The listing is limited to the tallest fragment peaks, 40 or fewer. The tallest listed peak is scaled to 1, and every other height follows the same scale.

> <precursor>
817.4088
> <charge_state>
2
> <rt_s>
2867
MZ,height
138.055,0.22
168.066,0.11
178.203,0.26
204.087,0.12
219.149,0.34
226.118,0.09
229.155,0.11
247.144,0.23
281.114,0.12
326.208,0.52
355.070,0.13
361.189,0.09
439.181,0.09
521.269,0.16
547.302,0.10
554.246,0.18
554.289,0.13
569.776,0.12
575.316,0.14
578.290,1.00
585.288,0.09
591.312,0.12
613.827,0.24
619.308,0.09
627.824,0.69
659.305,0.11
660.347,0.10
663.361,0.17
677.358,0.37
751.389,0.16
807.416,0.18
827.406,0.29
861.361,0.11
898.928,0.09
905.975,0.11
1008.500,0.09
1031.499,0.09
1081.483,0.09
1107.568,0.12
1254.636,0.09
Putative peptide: FVNNKGFPHNVVFD
Posterior probability: 0.99
Modified residues: none
Molecular formula: C77H108N20O20
Monoisotopic mass: 1632.8049 Da
Precursor mass error: -1.1 ppm
Explained intensity: 53%
Backbone bonds with an ion: 9 of 13
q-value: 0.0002
Neutral mass: 1632.803 Da
Residues the ladder does not order: F1-V2, N4-K5, P8-H9, F13-D14
Explained peaks:
- b10²⁺, 578.290
- b11²⁺, 627.824
- b12²⁺, 677.358
- a2, 219.149
- y7, 827.406
- b2, 247.144
- b7, 807.416
- b9²⁺, 521.269
- b10-NH3²⁺, 569.776
- y2, 281.114
- PHNVV internal, 547.302
- b6, 660.347
- b11-NH3²⁺, 619.308
- y9, 1031.499
- b11, 1254.636
- b3, 361.189

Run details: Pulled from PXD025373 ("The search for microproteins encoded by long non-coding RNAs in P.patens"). Material from Physcomitrium patens was analysed. The sample: material: gametophore; extract: endogenous peptides. Take into account that no protease digestion was applied to these peptides. Instrument used: Q Exactive HF. Fragmentation used: HCD.